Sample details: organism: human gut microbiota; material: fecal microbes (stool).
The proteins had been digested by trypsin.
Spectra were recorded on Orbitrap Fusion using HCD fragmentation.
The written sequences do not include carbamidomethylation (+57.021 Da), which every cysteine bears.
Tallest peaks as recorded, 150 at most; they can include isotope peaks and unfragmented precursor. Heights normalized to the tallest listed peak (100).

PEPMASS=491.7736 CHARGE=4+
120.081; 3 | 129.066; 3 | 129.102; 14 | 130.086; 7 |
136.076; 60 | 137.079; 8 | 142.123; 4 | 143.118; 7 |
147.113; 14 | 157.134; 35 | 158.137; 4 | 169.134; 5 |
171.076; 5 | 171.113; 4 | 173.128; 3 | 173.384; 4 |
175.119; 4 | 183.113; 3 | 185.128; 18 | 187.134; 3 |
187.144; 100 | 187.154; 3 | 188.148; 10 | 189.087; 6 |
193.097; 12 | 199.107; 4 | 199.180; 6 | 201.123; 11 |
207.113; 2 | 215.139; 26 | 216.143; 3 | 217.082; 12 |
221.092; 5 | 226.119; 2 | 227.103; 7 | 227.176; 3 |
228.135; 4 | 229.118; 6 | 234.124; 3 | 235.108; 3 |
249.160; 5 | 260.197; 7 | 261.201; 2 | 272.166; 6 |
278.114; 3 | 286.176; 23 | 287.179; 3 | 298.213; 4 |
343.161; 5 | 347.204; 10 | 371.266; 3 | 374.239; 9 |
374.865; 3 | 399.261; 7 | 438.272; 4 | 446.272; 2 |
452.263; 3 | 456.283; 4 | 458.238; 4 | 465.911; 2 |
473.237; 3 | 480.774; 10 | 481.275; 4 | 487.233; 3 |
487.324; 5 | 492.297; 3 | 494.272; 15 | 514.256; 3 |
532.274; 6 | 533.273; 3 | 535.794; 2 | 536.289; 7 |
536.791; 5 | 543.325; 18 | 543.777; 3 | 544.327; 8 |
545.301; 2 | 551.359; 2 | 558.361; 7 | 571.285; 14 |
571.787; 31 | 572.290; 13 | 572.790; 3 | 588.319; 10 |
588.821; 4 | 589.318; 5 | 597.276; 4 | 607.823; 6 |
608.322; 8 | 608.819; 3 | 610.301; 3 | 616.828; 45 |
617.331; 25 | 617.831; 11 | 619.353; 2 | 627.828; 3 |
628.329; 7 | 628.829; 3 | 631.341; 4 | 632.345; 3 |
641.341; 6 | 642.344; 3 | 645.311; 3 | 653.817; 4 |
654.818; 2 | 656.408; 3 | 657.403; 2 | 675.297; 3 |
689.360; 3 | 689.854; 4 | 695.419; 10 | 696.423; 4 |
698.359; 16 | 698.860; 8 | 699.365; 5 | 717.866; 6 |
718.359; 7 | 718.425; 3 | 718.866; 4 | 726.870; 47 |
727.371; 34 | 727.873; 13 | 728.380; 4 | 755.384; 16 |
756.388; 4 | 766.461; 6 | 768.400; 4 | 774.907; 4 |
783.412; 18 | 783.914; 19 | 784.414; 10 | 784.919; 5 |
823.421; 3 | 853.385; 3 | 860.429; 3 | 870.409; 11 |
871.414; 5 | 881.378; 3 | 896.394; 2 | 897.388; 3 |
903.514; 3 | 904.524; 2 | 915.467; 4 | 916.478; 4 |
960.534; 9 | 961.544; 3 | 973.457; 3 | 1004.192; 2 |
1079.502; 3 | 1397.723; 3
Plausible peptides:
* TIAIIGYGSQGHAHALNLK (confident)
Modified residues: none | Formula: C88H142N26O25 | Intensity explained: 67% | Order taken from the database: T1-I2, S9-Q10
Peak identities:
| m/z | ion |
|---|---|
| 129.102 | y1-18 |
| 130.086 | y1-17 |
| 136.076 | Y immonium |
| 137.079 | Y immonium 13C |
| 143.118 | internal-IG-28 |
| 147.113 | y1 |
| 157.134 | internal-IA-28 |
| 158.137 | internal-IA-28 13C |
| 171.113 | internal-IG |
| 185.128 | internal-IA |
| 187.144 | a2 |
| 188.148 | a2 13C |
| 193.097 | internal-GY-28 |
| 199.180 | internal-II-28 |
| 215.139 | b2 |
| 216.143 | b2 13C |
| 221.092 | internal-GY |
| 227.176 | internal-II |
| 228.135 | internal-LN |
| 260.197 | y2 |
| 261.201 | y2 13C |
| 278.114 | internal-GYG |
| 286.176 | b3 |
| 287.179 | b3 13C |
| 298.213 | internal-IAI |
| 371.266 | a4 |
| 374.239 | y3 |
| 399.261 | b4 |
| 452.263 | y8^2+ |
| 465.911 | y13^3+ |
| 480.774 | y9^2+ |
| 481.275 | y9^2+ 13C |
| 487.324 | y4 |
| 536.289 | y10-17^2+ |
| 536.791 | y10-17^2+ 13C |
| 551.359 | b6-18 |
| 558.361 | y5 |
| 588.319 | y11^2+ |
| 588.821 | y11^2+ 13C |
| 589.318 | y11^2+ 13C2 |
| 607.823 | y12-18^2+ |
| 608.322 | y12-17^2+ |
| 608.819 | y12-17^2+ 13C |
| 616.828 | y12^2+ |
| 617.331 | y12^2+ 13C |
| 617.831 | y12^2+ 13C2 |
| 689.360 | y13-18^2+ |
| 689.854 | y13-17^2+ |
| 695.419 | y6 |
| 696.423 | y6 13C |
| 698.359 | y13^2+ |
| 698.860 | y13^2+ 13C |
| 699.365 | y13^2+ 13C2 |
| 717.866 | y14-18^2+ |
| 718.359 | y14-17^2+ |
| 718.866 | y14-17^2+ 13C |
| 726.870 | y14^2+ |
| 727.371 | y14^2+ 13C |
| 727.873 | y14^2+ 13C2 |
| 728.380 | y14^2+ 13C3 |
| 766.461 | y7 |
| 774.907 | y15-17^2+ |
| 783.412 | y15^2+ |
| 783.914 | y15^2+ 13C |
| 784.414 | y15^2+ 13C2 |
| 784.919 | y15^2+ 13C3 |
| 903.514 | y8 |
| 904.524 | y8 13C |
| 960.534 | y9 |
| 961.544 | y9 13C |